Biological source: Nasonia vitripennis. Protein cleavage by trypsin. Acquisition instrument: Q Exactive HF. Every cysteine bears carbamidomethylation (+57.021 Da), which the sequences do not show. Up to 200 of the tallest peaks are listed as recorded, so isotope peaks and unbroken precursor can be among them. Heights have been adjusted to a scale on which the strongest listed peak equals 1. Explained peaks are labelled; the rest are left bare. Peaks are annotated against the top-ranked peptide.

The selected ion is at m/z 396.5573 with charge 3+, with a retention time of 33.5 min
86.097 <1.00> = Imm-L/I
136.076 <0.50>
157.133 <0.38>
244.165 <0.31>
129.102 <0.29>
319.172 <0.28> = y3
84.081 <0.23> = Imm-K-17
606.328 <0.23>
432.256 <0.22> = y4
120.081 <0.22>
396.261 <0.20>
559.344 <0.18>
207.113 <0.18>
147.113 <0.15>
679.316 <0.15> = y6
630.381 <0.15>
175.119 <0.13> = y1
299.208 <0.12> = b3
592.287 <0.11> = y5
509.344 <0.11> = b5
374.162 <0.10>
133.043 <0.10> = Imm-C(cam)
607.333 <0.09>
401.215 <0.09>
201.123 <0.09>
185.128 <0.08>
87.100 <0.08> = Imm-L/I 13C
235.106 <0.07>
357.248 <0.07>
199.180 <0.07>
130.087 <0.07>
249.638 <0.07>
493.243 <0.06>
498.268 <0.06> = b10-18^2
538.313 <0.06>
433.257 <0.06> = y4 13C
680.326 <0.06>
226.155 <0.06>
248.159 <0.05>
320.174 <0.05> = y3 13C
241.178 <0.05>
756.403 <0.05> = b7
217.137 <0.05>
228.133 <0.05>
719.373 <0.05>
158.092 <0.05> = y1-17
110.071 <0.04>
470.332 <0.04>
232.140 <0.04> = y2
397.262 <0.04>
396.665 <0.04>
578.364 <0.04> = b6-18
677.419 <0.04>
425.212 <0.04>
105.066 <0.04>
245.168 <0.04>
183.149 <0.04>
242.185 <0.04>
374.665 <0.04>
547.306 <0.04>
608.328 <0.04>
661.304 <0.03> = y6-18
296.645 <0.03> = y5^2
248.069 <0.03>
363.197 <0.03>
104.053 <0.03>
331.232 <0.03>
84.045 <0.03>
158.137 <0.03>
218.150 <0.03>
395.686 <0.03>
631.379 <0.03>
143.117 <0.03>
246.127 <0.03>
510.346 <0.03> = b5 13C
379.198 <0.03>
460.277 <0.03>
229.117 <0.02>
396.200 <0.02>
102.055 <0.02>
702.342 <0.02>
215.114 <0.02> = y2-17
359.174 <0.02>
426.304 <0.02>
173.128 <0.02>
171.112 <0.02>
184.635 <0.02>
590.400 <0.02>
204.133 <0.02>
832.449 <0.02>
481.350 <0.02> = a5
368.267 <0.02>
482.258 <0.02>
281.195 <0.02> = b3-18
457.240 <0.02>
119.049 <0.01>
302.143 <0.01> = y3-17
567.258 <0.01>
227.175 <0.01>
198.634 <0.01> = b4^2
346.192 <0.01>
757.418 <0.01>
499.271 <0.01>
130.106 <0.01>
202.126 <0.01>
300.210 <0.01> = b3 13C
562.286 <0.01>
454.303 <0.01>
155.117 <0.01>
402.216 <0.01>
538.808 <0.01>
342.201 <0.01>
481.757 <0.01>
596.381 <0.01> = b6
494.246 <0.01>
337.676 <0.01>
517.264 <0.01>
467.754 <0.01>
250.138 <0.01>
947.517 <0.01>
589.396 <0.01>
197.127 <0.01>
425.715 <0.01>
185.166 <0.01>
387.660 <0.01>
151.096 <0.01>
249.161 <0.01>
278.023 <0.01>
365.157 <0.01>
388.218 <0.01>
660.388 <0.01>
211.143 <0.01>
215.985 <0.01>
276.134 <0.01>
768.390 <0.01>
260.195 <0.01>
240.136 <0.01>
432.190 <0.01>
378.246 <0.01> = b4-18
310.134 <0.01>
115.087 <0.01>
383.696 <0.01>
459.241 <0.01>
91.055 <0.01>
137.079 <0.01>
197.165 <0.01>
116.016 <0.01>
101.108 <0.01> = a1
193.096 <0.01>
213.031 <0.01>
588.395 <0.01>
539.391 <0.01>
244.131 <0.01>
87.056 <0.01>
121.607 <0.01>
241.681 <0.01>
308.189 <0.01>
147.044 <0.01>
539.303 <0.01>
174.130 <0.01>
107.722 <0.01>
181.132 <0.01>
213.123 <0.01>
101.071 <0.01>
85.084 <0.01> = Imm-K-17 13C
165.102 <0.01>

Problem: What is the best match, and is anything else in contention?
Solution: KGIPISCISGR
Confidence: very high
Likely co-fragmented peptide: IKEQGYILPK/3 at m/z 396.90, with 147.113 y1 | 242.185 b2 | 244.165 y2 | 357.248 y3 | 470.332 y4 | 719.373 b6 | 947.517 y8